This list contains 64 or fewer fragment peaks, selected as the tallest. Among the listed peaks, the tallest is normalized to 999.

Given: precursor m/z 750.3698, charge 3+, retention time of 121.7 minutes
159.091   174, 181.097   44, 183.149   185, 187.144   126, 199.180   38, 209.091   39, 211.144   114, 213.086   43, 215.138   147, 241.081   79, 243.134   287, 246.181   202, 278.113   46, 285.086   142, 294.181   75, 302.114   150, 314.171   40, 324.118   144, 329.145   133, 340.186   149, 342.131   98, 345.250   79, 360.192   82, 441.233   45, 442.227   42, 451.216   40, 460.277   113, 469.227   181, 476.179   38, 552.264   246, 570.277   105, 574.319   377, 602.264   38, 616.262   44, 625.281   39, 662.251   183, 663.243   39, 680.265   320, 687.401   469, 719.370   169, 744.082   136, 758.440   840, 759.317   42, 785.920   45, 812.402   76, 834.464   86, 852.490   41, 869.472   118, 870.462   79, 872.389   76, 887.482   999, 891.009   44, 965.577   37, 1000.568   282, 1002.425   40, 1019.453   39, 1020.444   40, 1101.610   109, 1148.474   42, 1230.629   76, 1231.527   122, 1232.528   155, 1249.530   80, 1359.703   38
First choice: WDYNTPIEETLEALNDVVK [0.99]
Calculated monoisotopic mass: 2248.0899 Da; Error: -1.1 ppm; Intensity explained: 77%; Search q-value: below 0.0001; Protein: 1-deoxyxylulose-5-phosphate synthase YajO (yajO, P77735); Protein positions: 129-147; Species: Escherichia coli; Observed mass: 2248.088 Da
Fragment assignments: y8 887.482, y7 758.440, y6 687.401, y5 574.319, b5 680.265, int IE 243.134, y9 1000.568, y2 246.181, int PI-28 183.149, b5-18 662.251, int PIEE 469.227, imm. W 159.091, b10-18 isotope 1232.528, b2 302.114, int PIE 340.186, int TL 215.138, int NDV 329.145, int TL-28 187.144, b10-18 1231.527, y8-18 869.472, int PI 211.144, y4 460.277, y10 1101.610, int PIEET 570.277, b10 1249.530, y3 345.250, y8-17 870.462, b7-18 872.389, int YN 278.113, int TPIE 441.233, b6-18 759.317, int LNDV 442.227, b9 1148.474, b8-17 1002.425, int LEA 314.171, b5-17 663.243, b8 1019.453, y12 1359.703

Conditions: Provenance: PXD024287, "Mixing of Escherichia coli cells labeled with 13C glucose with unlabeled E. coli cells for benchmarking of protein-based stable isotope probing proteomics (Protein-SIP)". The sample derives from Escherichia coli. Recorded for this sample: strain: K-12; material: cell pellet; medium: M9 minimal medium with glucose. Proteins were digested with trypsin. Run on Q Exactive Plus, fragmented with HCD.